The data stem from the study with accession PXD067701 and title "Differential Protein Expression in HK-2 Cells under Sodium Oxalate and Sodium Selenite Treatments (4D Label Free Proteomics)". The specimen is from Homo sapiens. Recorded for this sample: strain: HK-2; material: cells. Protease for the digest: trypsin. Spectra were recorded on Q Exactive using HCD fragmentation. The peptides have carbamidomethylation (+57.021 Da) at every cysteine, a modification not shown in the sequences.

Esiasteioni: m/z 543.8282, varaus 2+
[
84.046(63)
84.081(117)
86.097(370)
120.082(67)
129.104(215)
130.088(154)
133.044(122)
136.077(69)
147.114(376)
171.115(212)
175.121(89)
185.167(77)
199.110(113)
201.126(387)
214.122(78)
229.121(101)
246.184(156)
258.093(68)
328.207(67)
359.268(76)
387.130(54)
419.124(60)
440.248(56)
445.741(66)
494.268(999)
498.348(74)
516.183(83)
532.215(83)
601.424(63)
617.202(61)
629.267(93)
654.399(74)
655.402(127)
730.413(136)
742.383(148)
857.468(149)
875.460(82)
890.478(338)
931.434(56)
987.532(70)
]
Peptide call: MTDIKPILR (0.30) or LDKLQRDAK (0.05) or anything else (0.65)
The evidence is split between these peptides.
Neutral mass: 1085.642 Da
Assigned peaks (top candidate): 86.097 [imm L/I], 84.081 [imm K-NH3], 175.121 [y1+], 498.348 [y4+]